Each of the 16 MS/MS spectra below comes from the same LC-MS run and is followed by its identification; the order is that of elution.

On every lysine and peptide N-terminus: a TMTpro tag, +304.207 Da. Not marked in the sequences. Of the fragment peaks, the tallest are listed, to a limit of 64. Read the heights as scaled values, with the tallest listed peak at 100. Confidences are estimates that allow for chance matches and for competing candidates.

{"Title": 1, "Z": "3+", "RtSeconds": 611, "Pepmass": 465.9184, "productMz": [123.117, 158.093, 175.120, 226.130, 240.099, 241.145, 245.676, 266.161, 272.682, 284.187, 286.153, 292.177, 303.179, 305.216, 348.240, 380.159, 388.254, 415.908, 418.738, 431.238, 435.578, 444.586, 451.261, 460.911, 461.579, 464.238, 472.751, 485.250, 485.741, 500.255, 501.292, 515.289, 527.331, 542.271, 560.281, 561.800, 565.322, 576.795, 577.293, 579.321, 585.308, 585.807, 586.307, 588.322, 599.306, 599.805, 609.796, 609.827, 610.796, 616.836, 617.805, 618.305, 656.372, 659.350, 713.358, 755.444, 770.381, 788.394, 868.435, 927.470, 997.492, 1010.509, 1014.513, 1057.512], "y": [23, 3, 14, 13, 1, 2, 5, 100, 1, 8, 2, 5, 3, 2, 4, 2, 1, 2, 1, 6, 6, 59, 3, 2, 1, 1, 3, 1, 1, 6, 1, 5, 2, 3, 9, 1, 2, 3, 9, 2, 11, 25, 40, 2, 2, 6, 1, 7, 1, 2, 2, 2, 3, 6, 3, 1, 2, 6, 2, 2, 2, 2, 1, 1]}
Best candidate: M[+15.9949]REVEQQR
Probability correct: 0.90
Theoretical neutral mass: 1394.7261 Da | Error: +5.2 ppm | Order not fixed by the main ion series: none
Ion assignments: 175.120 y1 | 303.179 y2 | 431.238 y3 | 560.281 y4 | 659.350 y5 | 788.394 y6 | 472.751 y7^2 | 418.738 b4^2 | 158.093 y1-17 | 286.153 y2-17 | 542.271 y4-18 | 770.381 y6-18 | 927.470 y7-17 | 464.238 y7-17^2 | 444.586 precursor-64^3 | 305.216 intact tag

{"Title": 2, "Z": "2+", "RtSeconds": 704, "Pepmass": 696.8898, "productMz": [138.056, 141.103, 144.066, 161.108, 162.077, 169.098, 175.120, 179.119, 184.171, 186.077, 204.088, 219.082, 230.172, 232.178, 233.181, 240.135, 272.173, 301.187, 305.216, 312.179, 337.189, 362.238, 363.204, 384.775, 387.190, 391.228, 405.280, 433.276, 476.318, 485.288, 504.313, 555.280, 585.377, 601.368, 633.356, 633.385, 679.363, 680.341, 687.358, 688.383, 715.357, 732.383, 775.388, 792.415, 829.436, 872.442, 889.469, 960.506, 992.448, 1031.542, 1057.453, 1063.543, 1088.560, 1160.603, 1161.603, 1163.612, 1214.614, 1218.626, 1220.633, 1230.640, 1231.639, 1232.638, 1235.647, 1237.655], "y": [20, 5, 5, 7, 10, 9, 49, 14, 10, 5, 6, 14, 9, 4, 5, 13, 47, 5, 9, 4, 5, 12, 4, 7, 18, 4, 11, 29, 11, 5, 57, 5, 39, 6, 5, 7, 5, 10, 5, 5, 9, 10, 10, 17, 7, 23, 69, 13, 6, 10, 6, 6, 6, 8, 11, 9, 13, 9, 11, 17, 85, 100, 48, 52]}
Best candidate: GAAPPPAASGHR
Probability correct: 0.99
Theoretical neutral mass: 1391.7594 Da | Error: +4.0 ppm | Order not fixed by the main ion series: P5-G10
Ion assignments: 175.120 y1 | 312.179 y2 | 792.415 y8 | 889.469 y9 | 960.506 y10 | 1031.542 y11 | 362.238 b1 | 433.276 b2 | 504.313 b3 | 601.368 b4 | 775.388 y8-17 | 872.442 y9-17 | 405.280 a2 | 476.318 a3 | 688.383 precursor-17^2 | 240.135 internal AAP | 337.189 internal AAPP | 363.204 internal APPP | 305.216 intact tag

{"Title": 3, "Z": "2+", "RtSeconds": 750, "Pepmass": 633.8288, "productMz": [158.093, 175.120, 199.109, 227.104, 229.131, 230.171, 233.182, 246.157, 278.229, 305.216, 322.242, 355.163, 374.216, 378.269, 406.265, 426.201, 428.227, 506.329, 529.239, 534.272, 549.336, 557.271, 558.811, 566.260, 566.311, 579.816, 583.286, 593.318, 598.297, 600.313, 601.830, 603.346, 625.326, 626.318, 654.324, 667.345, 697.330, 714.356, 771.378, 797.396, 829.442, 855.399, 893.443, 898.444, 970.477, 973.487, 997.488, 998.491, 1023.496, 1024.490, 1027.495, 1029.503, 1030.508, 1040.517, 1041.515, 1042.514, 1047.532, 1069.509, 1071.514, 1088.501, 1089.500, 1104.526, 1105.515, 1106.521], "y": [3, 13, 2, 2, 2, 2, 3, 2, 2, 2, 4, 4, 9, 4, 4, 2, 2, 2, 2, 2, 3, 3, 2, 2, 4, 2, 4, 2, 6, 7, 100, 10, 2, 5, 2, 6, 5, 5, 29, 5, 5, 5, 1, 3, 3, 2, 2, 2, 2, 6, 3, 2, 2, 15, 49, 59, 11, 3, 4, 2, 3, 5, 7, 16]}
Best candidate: TM[+15.9949]NPEQAR
Probability correct: 0.90
Theoretical neutral mass: 1265.6359 Da | Error: +5.7 ppm | Order not fixed by the main ion series: P4-E5
Ion assignments: 175.120 y1 | 246.157 y2 | 374.216 y3 | 600.313 y5 | 714.356 y6 | 406.265 b1 | 667.345 b3 | 893.443 b5 | 158.093 y1-17 | 229.131 y2-17 | 583.286 y5-17 | 697.330 y6-17 | 797.396 y7-64 | 603.346 b3-64 | 829.442 b5-64 | 378.269 a1 | 601.830 precursor-64^2 | 305.216 intact tag

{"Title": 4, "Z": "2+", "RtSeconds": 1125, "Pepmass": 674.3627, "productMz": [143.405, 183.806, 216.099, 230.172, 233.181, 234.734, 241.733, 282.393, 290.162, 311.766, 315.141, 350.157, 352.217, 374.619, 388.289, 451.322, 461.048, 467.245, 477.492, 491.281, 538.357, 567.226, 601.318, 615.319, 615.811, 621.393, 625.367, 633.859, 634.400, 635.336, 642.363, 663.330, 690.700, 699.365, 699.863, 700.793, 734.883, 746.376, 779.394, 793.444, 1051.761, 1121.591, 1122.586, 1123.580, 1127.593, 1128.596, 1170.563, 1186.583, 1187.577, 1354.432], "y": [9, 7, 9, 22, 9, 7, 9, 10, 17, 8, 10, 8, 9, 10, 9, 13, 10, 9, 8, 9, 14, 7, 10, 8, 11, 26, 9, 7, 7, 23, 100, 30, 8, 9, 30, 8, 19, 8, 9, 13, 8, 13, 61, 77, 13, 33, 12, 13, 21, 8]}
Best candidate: GEGDM[+15.9949]SK
Probability correct: 0.90
Theoretical neutral mass: 1346.6997 Da | Error: +8.3 ppm | Order not fixed by the main ion series: G1-E2, G3-D4
Ion assignments: 451.322 y1 | 538.357 y2 | 491.281 b2 | 663.330 b4 | 621.393 y3-64 | 635.336 a4 | 642.363 precursor-64^2

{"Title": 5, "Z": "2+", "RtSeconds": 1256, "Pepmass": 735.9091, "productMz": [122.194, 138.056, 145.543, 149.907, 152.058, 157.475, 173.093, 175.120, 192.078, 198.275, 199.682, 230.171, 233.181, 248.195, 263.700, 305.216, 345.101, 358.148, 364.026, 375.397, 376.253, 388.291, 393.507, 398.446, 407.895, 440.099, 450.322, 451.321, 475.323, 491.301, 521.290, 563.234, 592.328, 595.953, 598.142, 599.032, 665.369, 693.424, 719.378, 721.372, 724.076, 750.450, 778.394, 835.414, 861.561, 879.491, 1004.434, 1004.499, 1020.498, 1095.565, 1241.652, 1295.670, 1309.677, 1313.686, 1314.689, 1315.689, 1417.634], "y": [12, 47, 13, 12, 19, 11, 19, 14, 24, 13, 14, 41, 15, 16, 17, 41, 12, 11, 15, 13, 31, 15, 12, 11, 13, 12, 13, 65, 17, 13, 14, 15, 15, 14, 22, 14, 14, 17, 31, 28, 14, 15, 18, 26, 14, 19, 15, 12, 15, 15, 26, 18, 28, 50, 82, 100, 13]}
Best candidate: ASEEGGGQK
Probability correct: 0.99
Theoretical neutral mass: 1469.7971 Da | Error: +4.4 ppm | Order not fixed by the main ion series: S2-E3, G7-Q8
Ion assignments: 451.321 y1 | 693.424 y4 | 750.450 y5 | 879.491 y6 | 1095.565 y8 | 376.253 b1 | 592.328 b3 | 721.372 b4 | 778.394 b5 | 835.414 b6 | 1020.498 b8 | 305.216 intact tag

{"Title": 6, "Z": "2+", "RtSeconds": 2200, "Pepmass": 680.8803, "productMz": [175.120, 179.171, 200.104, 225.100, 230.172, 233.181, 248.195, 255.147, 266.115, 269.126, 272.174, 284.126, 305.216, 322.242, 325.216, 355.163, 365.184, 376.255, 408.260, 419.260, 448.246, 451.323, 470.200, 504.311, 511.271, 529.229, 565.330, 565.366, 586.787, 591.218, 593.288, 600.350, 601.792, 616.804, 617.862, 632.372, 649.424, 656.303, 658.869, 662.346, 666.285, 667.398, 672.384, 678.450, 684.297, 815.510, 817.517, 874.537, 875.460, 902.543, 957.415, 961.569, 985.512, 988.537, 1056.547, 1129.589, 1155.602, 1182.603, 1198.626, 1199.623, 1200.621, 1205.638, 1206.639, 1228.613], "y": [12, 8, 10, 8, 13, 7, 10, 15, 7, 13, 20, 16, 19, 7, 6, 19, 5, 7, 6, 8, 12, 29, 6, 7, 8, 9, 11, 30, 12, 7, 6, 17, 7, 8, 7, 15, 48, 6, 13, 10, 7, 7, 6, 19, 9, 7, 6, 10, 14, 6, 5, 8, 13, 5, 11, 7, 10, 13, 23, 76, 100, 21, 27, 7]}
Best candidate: AGAQENLTPR
Probability correct: 0.90
Theoretical neutral mass: 1359.7431 Da | Error: +2.2 ppm | Order not fixed by the main ion series: G2-A3
Ion assignments: 175.120 y1 | 272.174 y2 | 600.350 y5 | 985.512 y9 | 376.255 b1 | 504.311 b3 | 632.372 b4 | 875.460 b6 | 988.537 b7 | 255.147 y2-17 | 305.216 intact tag

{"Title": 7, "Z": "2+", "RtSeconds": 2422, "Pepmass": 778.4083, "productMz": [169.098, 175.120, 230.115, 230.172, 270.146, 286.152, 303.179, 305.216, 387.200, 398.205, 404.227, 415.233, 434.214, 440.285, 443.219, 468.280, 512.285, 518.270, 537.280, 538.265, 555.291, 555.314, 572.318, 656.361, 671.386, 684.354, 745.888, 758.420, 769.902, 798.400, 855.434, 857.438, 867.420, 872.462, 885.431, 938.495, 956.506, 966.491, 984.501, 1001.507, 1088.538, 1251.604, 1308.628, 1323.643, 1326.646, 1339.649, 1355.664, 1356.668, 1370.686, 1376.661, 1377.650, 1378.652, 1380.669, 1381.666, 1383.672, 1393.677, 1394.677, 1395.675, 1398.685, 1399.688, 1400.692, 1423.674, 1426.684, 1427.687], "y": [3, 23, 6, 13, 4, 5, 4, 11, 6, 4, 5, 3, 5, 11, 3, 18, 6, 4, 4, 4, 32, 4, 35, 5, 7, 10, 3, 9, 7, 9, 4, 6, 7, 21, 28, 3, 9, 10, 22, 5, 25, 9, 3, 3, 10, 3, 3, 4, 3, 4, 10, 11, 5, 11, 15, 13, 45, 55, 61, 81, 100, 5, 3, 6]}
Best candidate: YSENSVPATQR
Probability correct: 0.99
Theoretical neutral mass: 1554.7963 Da | Error: +3.7 ppm | Order not fixed by the main ion series: P7-A8
Ion assignments: 175.120 y1 | 303.179 y2 | 404.227 y3 | 572.318 y5 | 671.386 y6 | 758.420 y7 | 872.462 y8 | 1001.507 y9 | 1088.538 y10 | 468.280 b1 | 555.314 b2 | 684.354 b3 | 798.400 b4 | 885.431 b5 | 984.501 b6 | 286.152 y2-17 | 387.200 y3-17 | 555.291 y5-17 | 855.434 y8-17 | 867.420 b5-18 | 966.491 b6-18 | 440.285 a1 | 656.361 a3 | 857.438 a5 | 956.506 a6 | 769.902 precursor-17^2 | 270.146 internal PAT | 398.205 internal NSVP | 305.216 intact tag

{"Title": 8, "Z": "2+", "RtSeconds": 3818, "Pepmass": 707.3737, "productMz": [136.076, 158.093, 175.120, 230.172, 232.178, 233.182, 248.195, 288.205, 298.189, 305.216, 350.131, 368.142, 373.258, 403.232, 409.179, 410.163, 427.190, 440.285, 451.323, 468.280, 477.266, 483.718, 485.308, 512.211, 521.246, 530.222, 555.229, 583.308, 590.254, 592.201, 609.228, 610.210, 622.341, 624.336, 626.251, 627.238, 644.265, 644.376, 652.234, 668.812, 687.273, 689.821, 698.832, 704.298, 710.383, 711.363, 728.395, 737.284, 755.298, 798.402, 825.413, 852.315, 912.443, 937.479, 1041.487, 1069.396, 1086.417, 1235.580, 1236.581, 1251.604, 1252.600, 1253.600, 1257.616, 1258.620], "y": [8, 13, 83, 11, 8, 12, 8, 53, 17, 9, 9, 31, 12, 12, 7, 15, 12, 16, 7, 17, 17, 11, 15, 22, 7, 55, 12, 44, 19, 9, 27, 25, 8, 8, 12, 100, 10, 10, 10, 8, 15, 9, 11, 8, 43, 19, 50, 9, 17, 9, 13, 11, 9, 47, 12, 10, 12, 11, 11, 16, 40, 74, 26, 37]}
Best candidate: GDFSSNEVVR
Probability correct: 0.99
Theoretical neutral mass: 1412.7220 Da | Error: +7.6 ppm | Order not fixed by the main ion series: G1-D2
Ion assignments: 175.120 y1 | 373.258 y3 | 937.479 y8 | 477.266 b2 | 624.336 b3 | 711.363 b4 | 798.402 b5 | 912.443 b6 | 1041.487 b7 | 158.093 y1-17 | 305.216 intact tag

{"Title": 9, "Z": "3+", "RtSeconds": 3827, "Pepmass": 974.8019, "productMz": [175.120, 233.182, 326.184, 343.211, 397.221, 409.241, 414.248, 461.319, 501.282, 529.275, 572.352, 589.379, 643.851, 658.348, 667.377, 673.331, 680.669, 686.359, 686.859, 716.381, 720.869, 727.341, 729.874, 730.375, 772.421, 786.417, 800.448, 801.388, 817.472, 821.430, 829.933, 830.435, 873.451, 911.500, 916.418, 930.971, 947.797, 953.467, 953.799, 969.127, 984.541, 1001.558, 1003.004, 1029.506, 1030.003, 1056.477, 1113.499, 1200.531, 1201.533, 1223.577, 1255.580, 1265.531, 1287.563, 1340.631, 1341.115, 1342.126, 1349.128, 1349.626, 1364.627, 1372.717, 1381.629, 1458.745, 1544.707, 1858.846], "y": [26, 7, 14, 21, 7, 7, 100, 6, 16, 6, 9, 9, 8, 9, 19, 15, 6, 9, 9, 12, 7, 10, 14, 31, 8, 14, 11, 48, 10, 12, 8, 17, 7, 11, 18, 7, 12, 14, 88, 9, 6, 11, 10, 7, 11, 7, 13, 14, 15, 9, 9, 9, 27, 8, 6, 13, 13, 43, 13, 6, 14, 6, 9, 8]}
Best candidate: RQPMPSPSEGSLSSGGM[+15.9949]DQGSDAPAR
Probability correct: 0.99
Theoretical neutral mass: 2921.3568 Da | Error: +9.2 ppm | Order not fixed by the main ion series: P3-M4, P5-S6, P7-G10, G15-M17, G20-S21, P24-A25
Ion assignments: 175.120 y1 | 343.211 y3 | 414.248 y4 | 529.275 y5 | 673.331 y7 | 801.388 y8 | 916.418 y9 | 461.319 b1 | 589.379 b2 | 817.472 b4 | 409.241 b4^2 | 1001.558 b6 | 501.282 b6^2 | 686.359 b10^2 | 1458.745 b11 | 729.874 b11^2 | 786.417 b12^2 | 829.933 b13^2 | 873.451 b14^2 | 326.184 y3-17 | 397.221 y4-17 | 1056.477 y11-64 | 1113.499 y12-64 | 1200.531 y13-64 | 1287.563 y14-64 | 1544.707 y17-64 | 572.352 b2-17 | 800.448 b4-17 | 984.541 b6-17 | 720.869 b11-18^2 | 953.467 precursor-64^3 | 969.127 precursor-17^3 | 686.859 b10^2 13C | 1201.533 y13-64 13C

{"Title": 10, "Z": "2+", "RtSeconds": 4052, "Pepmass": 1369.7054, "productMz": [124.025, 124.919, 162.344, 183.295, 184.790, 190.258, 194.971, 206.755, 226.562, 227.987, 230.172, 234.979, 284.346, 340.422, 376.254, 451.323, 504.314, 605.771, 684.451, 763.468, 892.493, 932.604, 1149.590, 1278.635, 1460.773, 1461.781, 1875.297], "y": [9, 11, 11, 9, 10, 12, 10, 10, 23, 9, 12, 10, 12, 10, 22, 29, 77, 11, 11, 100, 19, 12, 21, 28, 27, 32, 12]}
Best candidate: AQPYQQEEPSQQQEPSQK
Probability correct: 0.90
Theoretical neutral mass: 2737.3804 Da | Error: +5.8 ppm | Order not fixed by the main ion series: P3-Q5, Q6-E7, P9-E14, P15-Q17
Ion assignments: 451.323 y1 | 763.468 y4 | 1460.773 y10 | 376.254 b1 | 504.314 b2 | 892.493 b5 | 1149.590 b7 | 1278.635 b8 | 1461.781 y10 13C

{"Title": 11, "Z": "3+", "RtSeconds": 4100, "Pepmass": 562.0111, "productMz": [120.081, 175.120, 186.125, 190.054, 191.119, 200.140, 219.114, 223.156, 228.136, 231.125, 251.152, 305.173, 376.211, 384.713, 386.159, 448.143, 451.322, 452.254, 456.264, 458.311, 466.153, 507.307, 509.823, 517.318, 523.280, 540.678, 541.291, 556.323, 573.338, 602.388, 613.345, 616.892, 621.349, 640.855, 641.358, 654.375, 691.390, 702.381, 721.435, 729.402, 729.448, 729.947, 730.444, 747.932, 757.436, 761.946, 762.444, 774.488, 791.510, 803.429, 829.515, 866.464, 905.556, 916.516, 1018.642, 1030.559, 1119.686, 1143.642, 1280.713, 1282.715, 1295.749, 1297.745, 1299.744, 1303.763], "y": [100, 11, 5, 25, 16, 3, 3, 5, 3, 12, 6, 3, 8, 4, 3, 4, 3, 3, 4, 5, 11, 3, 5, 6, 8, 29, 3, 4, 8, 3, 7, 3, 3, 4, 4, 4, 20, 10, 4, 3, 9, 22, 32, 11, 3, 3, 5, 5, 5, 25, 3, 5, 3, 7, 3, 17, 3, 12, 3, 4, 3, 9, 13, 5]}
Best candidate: M[+15.9949]LTINPSKR
Probability correct: 0.90
Theoretical neutral mass: 1682.9999 Da | Error: +6.9 ppm | Order not fixed by the main ion series: P6-K8
Ion assignments: 175.120 y1 | 791.510 y4 | 905.556 y5 | 1018.642 y6 | 509.823 y6^2 | 1119.686 y7 | 616.892 y8^2 | 452.254 b1 | 774.488 y4-17 | 602.388 b3-64 | 829.515 b5-64 | 540.678 precursor-64^3

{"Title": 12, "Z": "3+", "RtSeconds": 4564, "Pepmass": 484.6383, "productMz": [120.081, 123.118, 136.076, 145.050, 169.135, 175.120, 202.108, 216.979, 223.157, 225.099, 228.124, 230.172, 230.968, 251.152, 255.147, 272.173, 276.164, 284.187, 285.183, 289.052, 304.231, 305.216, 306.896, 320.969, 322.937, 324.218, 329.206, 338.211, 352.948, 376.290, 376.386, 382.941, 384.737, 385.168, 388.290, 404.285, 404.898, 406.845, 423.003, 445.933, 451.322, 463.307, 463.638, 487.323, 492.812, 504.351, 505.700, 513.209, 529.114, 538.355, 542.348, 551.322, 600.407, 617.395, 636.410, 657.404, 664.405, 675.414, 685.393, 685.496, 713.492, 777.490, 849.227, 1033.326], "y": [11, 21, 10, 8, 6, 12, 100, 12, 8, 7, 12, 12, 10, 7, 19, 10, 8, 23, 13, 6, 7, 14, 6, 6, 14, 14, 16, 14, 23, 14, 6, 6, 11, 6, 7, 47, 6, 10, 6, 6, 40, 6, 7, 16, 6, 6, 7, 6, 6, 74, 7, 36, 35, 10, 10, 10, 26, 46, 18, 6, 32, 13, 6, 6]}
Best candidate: VM[+15.9949]LLHSK
Probability correct: 0.99
Theoretical neutral mass: 1450.8827 Da | Error: +7.1 ppm | Order not fixed by the main ion series: none
Ion assignments: 451.322 y1 | 538.355 y2 | 675.414 y3 | 338.211 y3^2 | 404.285 b1 | 551.322 b2 | 664.405 b3 | 777.490 b4 | 657.404 y3-18 | 329.206 y3-18^2 | 487.323 b2-64 | 600.407 b3-64 | 713.492 b4-64 | 376.290 a1 | 636.410 a3 | 463.307 precursor-64^3 | 305.216 intact tag | 463.638 precursor-64^3 13C

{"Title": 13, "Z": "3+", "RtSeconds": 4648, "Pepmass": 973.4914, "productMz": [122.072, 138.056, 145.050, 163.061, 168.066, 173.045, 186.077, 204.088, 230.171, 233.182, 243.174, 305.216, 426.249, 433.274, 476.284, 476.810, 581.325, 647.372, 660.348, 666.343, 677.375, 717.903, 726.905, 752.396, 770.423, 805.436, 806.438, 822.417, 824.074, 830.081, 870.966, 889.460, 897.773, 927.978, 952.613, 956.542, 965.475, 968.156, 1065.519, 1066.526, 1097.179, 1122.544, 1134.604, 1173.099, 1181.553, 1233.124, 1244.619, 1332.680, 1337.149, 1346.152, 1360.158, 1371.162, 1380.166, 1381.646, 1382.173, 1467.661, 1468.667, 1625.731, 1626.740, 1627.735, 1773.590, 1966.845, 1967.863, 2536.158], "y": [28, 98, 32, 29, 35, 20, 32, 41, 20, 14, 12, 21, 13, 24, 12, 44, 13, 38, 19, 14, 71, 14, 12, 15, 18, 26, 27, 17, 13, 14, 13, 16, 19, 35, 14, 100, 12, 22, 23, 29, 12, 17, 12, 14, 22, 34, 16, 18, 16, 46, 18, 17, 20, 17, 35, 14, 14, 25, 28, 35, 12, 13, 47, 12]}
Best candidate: QSKPEDSASAEDMEQPPGPGPR
Probability correct: 0.90
Theoretical neutral mass: 2917.4373 Da | Error: +5.2 ppm | Order not fixed by the main ion series: S2-K3, P4-D6, S7-A8, S9-D12, M13-E14, P16-G18, P19-R22
Ion assignments: 426.249 y4 | 677.375 y7 | 805.436 y8 | 1065.519 y10 | 1467.661 y14 | 1625.731 y16 | 1966.845 y19 | 433.274 b1 | 952.613 b3 | 476.810 b3^2 | 647.372 b6^2 | 660.348 y7-17 | 305.216 intact tag | 806.438 y8 13C | 1066.526 y10 13C | 1468.667 y14 13C | 1626.740 y16 13C | 1627.735 y16 13C2

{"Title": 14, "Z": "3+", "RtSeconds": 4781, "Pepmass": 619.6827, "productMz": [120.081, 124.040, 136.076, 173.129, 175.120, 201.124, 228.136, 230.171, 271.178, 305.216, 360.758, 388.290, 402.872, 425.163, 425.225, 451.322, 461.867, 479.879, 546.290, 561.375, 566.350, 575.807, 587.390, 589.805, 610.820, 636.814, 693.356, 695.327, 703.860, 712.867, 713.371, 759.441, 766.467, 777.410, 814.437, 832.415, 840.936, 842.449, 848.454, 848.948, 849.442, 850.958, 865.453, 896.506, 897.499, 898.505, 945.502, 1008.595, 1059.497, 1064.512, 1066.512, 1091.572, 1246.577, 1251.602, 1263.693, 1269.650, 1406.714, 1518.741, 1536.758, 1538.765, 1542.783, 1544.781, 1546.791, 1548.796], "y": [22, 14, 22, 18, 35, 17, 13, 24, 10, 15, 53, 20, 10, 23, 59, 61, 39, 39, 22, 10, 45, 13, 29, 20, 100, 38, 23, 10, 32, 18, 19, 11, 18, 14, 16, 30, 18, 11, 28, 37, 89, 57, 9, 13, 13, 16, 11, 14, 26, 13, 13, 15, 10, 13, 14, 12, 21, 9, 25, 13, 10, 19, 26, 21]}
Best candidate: DRGTDLESLDK
Probability correct: 0.99
Theoretical neutral mass: 1856.0137 Da | Error: +6.8 ppm | Order not fixed by the main ion series: D1-D5, L6-E7
Ion assignments: 451.322 y1 | 566.350 y2 | 766.467 y4 | 1008.595 y6 | 849.442 b5 | 425.225 b5^2 | 1091.572 b7 | 546.290 b7^2 | 589.805 b8^2 | 1406.714 b10 | 703.860 b10^2 | 1263.693 y9-18 | 832.415 b5-17 | 945.502 b6-17 | 305.216 intact tag

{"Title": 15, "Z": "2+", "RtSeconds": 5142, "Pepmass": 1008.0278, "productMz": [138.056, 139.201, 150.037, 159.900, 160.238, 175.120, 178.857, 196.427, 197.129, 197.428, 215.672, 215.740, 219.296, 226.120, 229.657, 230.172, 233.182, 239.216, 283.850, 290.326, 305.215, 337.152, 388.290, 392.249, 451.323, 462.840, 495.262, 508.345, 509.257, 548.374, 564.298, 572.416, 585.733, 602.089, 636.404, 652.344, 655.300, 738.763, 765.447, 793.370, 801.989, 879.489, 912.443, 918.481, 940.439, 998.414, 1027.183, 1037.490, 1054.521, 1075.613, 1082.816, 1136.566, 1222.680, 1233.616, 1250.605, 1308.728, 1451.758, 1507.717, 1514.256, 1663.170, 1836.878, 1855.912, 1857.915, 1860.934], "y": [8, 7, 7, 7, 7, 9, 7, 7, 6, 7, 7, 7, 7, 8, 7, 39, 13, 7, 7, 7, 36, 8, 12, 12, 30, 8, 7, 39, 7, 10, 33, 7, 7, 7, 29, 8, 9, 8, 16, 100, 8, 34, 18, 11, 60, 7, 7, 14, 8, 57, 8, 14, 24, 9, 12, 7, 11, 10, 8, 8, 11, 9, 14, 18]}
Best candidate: SGDNDFPVNEQGK
Probability correct: 0.99
Theoretical neutral mass: 2014.0253 Da | Error: +7.8 ppm | Order not fixed by the main ion series: G2-D3, N4-D5
Ion assignments: 451.323 y1 | 508.345 y2 | 636.404 y3 | 765.447 y4 | 879.489 y5 | 1075.613 y7 | 1222.680 y8 | 1451.758 y10 | 392.249 b1 | 564.298 b3 | 793.370 b5 | 940.439 b6 | 1037.490 b7 | 1136.566 b8 | 1250.605 b9 | 1507.717 b11 | 912.443 a6 | 197.129 internal PV | 305.215 intact tag

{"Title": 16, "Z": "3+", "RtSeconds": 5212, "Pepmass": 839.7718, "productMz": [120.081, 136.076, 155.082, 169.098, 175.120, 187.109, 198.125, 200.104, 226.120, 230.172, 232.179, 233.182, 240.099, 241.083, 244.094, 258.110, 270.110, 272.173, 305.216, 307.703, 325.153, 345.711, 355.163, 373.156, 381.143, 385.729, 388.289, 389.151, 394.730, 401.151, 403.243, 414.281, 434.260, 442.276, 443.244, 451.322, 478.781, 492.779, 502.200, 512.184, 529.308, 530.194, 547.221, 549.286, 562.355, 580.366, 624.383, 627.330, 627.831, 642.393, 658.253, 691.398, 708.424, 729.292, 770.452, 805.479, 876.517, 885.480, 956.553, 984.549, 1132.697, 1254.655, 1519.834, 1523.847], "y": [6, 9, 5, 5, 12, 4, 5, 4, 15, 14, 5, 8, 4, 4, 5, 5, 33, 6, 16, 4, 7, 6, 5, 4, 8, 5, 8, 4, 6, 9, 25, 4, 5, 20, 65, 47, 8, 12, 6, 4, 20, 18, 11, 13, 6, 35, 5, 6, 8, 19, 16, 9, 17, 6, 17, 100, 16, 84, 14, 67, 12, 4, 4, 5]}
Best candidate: HSIQDVPGDMEQAPQEK
Probability correct: 0.99
Theoretical neutral mass: 2516.2826 Da | Error: +4.3 ppm | Order not fixed by the main ion series: P7-D9, M10-Q12
Ion assignments: 451.322 y1 | 580.366 y2 | 708.424 y3 | 805.479 y4 | 403.243 y4^2 | 876.517 y5 | 442.276 b1 | 529.308 b2 | 642.393 b3 | 770.452 b4 | 385.729 b4^2 | 885.480 b5 | 443.244 b5^2 | 984.549 b6 | 492.779 b6^2 | 627.330 b9^2 | 562.355 y2-18 | 691.398 y3-17 | 345.711 y3-18^2 | 394.730 y4-17^2 | 624.383 b3-18 | 414.281 a1 | 956.553 a6 | 155.082 internal PG | 169.098 internal AP | 198.125 internal PQ-28 | 200.104 internal QA | 226.120 internal PQ | 240.099 internal EQ-18 | 244.094 internal QD | 258.110 internal EQ | 270.110 internal PGD | 355.163 internal PQE | 389.151 internal MEQ | 401.151 internal PGDM | 530.194 internal PGDME | 658.253 internal PGDMEQ | 305.216 intact tag | 627.831 b9^2 13C

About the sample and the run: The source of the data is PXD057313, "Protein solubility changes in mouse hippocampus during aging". Species of origin: Mus musculus. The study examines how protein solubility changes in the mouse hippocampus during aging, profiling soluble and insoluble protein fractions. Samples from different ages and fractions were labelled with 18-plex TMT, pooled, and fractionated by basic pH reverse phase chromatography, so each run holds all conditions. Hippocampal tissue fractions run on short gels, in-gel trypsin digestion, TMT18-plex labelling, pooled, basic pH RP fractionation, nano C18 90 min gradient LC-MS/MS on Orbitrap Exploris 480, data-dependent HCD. Sample conditions: run type: fraction series; material: hippocampus; fraction: 27. Enzyme: trypsin. Run on Orbitrap Exploris 480, fragmented with HCD.